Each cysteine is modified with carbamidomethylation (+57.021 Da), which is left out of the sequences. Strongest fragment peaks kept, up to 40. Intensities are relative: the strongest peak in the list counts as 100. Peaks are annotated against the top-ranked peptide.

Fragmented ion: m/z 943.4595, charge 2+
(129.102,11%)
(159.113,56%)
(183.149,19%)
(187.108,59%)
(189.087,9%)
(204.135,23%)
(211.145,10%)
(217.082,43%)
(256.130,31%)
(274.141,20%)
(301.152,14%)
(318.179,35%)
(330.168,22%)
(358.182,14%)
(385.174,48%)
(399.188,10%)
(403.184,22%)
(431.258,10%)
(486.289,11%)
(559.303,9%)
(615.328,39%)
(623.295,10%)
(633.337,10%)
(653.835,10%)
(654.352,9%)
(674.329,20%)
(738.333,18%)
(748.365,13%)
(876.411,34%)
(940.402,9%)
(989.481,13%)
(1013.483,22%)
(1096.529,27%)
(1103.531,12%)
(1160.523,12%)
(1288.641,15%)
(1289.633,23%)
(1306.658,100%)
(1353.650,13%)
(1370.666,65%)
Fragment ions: {"204.14": "y2 +GK", "318.18": "y3 +N", "431.26": "y4 +L", "633.34": "y5 +W[Oxidation]", "748.37": "y6 +D", "1013.48": "y8 +HQ", "1160.52": "y9 +M[Oxidation]", "1370.67": "y11 +PI", "187.11": "b2 +SV", "274.14": "b3 +S", "403.18": "b4 +E", "129.10": "y1-H2O", "301.15": "y3-NH3", "1306.66": "y11-CH4SO", "256.13": "b3-H2O", "385.17": "b4-H2O", "159.11": "a2", "183.15": "int(LP-CO)", "189.09": "int(SE-CO)", "211.15": "int(LP)", "217.08": "int(SE)", "330.17": "int(SEL)", "358.18": "int(PIM[Oxidation])", "623.30": "int(PIM[Oxidation]HQ)"}
First choice: SVSELPIM[Oxidation]HQDW[Oxidation]LNGK (0.90)
Calculated monoisotopic mass: 1884.9040 Da
Precursor mass error: +0.2 ppm
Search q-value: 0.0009
Neutral mass: 1884.904 Da
Order not fixed by the main ion series: S1-V2, P6-I7, H9-Q10, G15-K16

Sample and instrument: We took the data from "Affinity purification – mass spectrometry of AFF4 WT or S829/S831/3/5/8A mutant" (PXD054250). Taxon: Homo sapiens. The digesting enzyme was trypsin. MS/MS acquired on Orbitrap Fusion Lumos. Note that fragments of known charge are reported as if singly charged.